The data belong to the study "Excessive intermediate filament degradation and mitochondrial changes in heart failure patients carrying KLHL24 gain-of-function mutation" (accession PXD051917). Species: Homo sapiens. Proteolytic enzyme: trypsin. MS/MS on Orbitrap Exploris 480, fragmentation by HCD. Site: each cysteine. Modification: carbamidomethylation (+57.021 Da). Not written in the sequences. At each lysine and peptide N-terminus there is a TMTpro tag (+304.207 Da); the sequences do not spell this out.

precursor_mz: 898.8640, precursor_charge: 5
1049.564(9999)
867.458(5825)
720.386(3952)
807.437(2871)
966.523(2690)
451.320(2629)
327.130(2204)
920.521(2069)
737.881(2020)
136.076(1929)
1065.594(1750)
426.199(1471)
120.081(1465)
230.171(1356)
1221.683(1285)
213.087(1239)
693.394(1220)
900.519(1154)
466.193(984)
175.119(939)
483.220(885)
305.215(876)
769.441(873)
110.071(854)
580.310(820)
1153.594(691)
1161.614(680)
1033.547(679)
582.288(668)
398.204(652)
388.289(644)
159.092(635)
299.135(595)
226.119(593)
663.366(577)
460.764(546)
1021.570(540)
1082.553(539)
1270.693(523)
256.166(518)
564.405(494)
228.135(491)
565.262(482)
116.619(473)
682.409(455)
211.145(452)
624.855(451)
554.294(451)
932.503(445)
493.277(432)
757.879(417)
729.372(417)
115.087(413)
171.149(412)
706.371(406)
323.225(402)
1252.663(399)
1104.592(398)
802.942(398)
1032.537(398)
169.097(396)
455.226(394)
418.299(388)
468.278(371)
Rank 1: YTLSYTAGPQGSPLSDPDVQITGNNIMLVASQPALQGPER
Certainty: 90%
Alternative assignments: nothing close
Modified residues: only the fixed ones | Calculated monoisotopic mass: 4489.2760 Da | Bond coverage: 12 of 39 | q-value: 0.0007
Identified fragments:
1049.564(9999) [?]
867.458(5825) [y(8)]
720.386(3952) [?]
807.437(2871) [?]
966.523(2690) [?]
451.320(2629) [?]
327.130(2204) [?]
920.521(2069) [?]
737.881(2020) [?]
136.076(1929) [immonium Y]
1065.594(1750) [?]
426.199(1471) [?]
120.081(1465) [?]
230.171(1356) [?]
1221.683(1285) [?]
213.087(1239) [?]
693.394(1220) [?]
900.519(1154) [?]
466.193(984) [?]
175.119(939) [y(1)]
483.220(885) [?]
305.215(876) [cleaved tag]
769.441(873) [b(4)]
110.071(854) [?]
580.310(820) [?]
1153.594(691) [y(11)]
1161.614(680) [b(8)]
1033.547(679) [b(6)]
582.288(668) [?]
398.204(652) [?]
388.289(644) [?]
159.092(635) [?]
299.135(595) [?]
226.119(593) [?]
663.366(577) [?]
460.764(546) [?]
1021.570(540) [?]
1082.553(539) [y(10)]
1270.693(523) [?]
256.166(518) [?]
564.405(494) [?]
228.135(491) [?]
565.262(482) [?]
116.619(473) [?]
682.409(455) [b(3)]
211.145(452) [?]
624.855(451) [?]
554.294(451) [?]
932.503(445) [b(5)]
493.277(432) [?]
757.879(417) [?]
729.372(417) [?]
115.087(413) [?]
171.149(412) [?]
706.371(406) [?]
323.225(402) [?]
1252.663(399) [y(12)]
1104.592(398) [b(7)]
802.942(398) [?]
1032.537(398) [?]
169.097(396) [?]
455.226(394) [?]
418.299(388) [?]
468.278(371) [b(1)]